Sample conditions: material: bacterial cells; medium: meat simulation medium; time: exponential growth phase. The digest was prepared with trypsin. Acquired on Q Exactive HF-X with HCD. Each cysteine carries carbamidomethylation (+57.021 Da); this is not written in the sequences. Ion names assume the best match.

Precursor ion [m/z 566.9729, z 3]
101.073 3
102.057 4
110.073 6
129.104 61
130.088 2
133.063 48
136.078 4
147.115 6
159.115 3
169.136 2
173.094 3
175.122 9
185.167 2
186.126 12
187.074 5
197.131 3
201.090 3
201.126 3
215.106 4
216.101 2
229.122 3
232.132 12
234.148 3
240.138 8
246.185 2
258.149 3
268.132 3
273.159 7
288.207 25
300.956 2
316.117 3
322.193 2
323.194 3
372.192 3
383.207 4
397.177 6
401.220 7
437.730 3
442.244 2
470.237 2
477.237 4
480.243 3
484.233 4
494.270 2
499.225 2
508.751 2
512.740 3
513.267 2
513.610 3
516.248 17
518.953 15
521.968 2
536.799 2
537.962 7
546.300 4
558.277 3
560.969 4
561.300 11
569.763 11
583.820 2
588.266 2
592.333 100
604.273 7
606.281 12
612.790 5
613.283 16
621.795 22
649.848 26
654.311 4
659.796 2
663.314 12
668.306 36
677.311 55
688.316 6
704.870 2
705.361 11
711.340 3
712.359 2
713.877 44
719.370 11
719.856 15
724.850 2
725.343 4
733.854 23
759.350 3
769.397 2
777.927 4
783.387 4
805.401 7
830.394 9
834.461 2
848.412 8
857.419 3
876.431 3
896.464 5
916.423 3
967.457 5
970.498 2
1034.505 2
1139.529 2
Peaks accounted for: imm Q (101.07) | imm E (102.06) | y1 (175.12) | b3 (273.16) | y2 (288.21) | int(KQD) (372.19) | b4-H2O (383.21) | b4 (401.22) | y7 2+ (437.73) | int(IGRD) (442.24) | y8 2+ (494.27) | b5-NH3 (499.23) | b5 (516.25) | y13 3+ (518.95) | y14 3+ (537.96) | y4 (546.30) | parent-H2O 3+ (560.97) | parent-NH3 3+ (561.30) | y10-NH3 2+ (583.82) | y10 2+ (592.33) | y11 2+ (649.85) | y12-H2O 2+ (704.87) | y12-NH3 2+ (705.36) | y12 2+ (713.88) | y13 2+ (777.93) | y7-NH3 (857.42)
Matches:
1. SGKQDPVIGRDEEIR - confident
PTMs: none
Molecular formula: C70H119N23O26
Monoisotopic mass: 1697.8697 Da
Error: +16.0 ppm
Cleavages seen: 10 of 14
Measured neutral mass: 1697.897 Da
Order not fixed by the main ion series: P6-V7, G9-D11
Probable co-eluting peptide: EGVEIENESK [z=2] - y1 (147.12) | b2 (187.07) | y2 (234.15) | y4 (477.24) | y5 (606.28) | y6 (719.37) | y7 (848.41)